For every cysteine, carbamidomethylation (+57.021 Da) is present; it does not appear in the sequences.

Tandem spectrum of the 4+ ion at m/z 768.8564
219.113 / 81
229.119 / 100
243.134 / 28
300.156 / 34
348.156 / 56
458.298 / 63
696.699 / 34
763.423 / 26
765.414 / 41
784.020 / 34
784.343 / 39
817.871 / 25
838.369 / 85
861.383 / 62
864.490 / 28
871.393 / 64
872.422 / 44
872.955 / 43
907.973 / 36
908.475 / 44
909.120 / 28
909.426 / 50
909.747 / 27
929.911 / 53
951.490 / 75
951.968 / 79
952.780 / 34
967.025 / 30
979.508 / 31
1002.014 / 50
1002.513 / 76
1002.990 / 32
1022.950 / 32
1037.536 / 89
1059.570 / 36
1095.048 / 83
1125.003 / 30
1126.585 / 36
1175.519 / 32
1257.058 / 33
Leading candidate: not identified

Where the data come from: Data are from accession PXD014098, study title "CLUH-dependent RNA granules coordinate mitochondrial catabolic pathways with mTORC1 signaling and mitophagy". The sample was sourced from Mus musculus. Sample conditions: material: primary hepatocytes; genotype: liver-specific Cluh knockout. Proteins were subjected to digestion with trypsin. Precursors were fragmented using HCD; instrument: Q Exactive.